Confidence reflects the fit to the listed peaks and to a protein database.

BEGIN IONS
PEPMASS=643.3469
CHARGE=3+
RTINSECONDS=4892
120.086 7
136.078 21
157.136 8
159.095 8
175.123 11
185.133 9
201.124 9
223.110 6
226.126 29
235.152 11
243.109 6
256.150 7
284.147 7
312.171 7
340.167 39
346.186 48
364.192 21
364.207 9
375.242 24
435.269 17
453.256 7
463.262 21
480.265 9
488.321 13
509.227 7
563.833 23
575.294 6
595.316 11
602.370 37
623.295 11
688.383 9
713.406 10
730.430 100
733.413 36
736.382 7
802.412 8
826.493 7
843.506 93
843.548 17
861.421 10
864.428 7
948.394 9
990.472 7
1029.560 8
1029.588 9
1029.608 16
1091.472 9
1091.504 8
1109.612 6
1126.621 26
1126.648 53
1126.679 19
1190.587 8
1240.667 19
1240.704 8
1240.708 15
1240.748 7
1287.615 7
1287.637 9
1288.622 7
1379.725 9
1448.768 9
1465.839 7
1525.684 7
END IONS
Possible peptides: {"ISYVPQNPWLQNLSLR": "high"}
Mods: none | Formula: C89H138N24O24 | Monoisotopic mass: 1927.0316 Da | Share of listed intensity explained: 63%
Fragment matches: 175.123 is y1; 375.242 is y3; 488.321 is y4; 602.370 is y5; 730.430 is y6; 843.506 is y7; 1029.588 is y8; 1126.648 is y9; 563.833 is y9^2+; 1240.667 is y10; 733.413 is y12^2+; 201.124 is b2; 364.192 is b3; 463.262 is b4; 688.383 is b6; 802.412 is b7; 713.406 is y6-NH3; 826.493 is y7-NH3; 1109.612 is y9-NH3; 1448.768 is y12-NH3; 346.186 is b3-H2O; 243.109 is internal QN; 340.167 is internal PQN; 736.382 is internal PQNPWL; 136.078 is Imm-Y; 159.095 is Imm-W

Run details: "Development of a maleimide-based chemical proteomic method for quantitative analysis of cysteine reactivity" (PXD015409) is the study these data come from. Sample from Chlamydomonas reinhardtii. Conditions of this sample: strain: CC-2895 6145c mt-; genotype: wild type; material: cells; medium: Tris-acetate-phosphate (TAP); time: mid-log phase; treatment: N-propargylmaleimide labelling. Cleaved with trypsin. The experiment used TripleTOF 5600 as its mass spectrometer.